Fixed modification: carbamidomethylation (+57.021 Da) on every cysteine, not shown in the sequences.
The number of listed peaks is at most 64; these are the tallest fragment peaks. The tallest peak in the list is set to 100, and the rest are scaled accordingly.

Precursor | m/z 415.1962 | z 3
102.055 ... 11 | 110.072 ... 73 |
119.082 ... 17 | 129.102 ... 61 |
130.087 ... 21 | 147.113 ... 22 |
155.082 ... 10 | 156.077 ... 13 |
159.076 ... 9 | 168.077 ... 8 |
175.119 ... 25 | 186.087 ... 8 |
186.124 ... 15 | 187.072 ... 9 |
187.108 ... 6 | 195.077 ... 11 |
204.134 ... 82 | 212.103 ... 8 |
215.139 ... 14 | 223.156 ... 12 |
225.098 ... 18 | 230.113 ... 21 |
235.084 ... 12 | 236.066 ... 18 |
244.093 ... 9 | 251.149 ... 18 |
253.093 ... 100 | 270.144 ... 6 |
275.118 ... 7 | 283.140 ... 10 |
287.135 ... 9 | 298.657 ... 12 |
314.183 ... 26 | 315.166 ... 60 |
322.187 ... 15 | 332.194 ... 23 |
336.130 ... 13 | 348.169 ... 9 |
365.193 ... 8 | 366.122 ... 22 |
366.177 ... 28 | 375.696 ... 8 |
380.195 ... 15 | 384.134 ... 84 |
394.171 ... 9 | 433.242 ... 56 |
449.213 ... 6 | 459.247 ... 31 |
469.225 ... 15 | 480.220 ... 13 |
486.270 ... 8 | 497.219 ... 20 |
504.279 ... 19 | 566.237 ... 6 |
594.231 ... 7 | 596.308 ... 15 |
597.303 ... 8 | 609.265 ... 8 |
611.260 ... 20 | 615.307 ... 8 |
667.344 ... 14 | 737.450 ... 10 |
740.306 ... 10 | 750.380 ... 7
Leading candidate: MDHLNEATQGK
Confidence: 99%
Error: +0.4 ppm; Backbone bonds with an ion: 8 of 10
Interpreted peaks:
147.113	y1
204.134	y2
332.194	y3
433.242	y4
504.279	y5
384.134	b3
497.219	b4
611.260	b5
740.306	b6
129.102	y1-H2O
130.087	y1-NH3
186.124	y2-H2O
187.108	y2-NH3
314.183	y3-H2O
315.166	y3-NH3
486.270	y5-H2O
615.307	y6-H2O
366.122	b3-H2O
594.231	b5-NH3
469.225	a4
186.087	internal QG
212.103	internal TQ-H2O
223.156	internal HL-CO
225.098	internal DH-CO
230.113	internal TQ
244.093	internal NE
251.149	internal HL
253.093	internal DH
287.135	internal TQG
365.193	internal HLN
366.177	internal DHL
480.220	internal DHLN
102.055	E immonium
110.072	H immonium

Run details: Conditions of this sample: run type: standard. Precursors were fragmented using HCD. No biological sample was used; the peptides were synthesised.